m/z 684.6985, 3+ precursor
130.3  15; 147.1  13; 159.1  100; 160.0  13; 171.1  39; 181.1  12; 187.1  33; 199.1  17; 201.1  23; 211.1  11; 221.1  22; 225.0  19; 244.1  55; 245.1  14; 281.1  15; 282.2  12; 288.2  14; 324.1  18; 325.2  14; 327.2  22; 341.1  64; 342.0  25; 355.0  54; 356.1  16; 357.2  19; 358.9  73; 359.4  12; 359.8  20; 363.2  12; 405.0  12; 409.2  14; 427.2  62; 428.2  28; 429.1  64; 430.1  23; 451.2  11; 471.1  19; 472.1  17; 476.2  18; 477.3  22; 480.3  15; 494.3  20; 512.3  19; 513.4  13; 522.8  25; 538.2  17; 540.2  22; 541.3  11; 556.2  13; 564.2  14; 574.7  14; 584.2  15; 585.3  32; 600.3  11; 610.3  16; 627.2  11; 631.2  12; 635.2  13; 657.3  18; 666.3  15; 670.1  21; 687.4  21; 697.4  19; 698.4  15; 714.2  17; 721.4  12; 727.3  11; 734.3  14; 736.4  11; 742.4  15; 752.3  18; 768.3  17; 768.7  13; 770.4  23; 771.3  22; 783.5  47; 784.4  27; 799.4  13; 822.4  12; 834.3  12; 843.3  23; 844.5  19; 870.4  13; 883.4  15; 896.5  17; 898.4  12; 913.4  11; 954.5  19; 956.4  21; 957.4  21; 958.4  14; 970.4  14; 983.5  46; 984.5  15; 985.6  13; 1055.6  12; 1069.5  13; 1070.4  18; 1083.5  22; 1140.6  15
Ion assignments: 147.1 y1 +K, 244.1 y2 +P, 357.2 y3 +I, 585.3 y5 +LD, 783.5 y7 +PT, 983.5 y9 +AE, 670.1 y12++ +ELL, 187.1 b2 +SV, 714.2 b6, 843.3 b7 +E, 956.4 b8 +L, 1069.5 b9 +L, 1140.6 b10 +A, 635.2 b11++ +E, 734.3 b13++ +PT, 784.4 y7 isotope, 984.5 y9 isotope
Possible identities:
* SVWGFHELLAEPTLDIPK, 0.99
Chemical formula: C97H146N22O27 | Precursor mass error: +0.4 ppm | Matched intensity: 20% | Bonds covered: 11 of 17 | Source protein: Uncharacterized protein (Tery_2479, Q111Y6) | Species: Trichodesmium erythraeum | Precursor neutral mass: 2051.074 Da | Order not fixed by the main ion series: S1-V2, W3-H6, P12-T13, L14-D15

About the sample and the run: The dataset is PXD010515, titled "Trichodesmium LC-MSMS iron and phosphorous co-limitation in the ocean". Taxonomy: Trichodesmium erythraeum IMS101. The sample: strain: IMS101. enzyme=trypsin. The mass spectrometer was Orbitrap Fusion. Fragment m/z values are accurate only to about 0.5.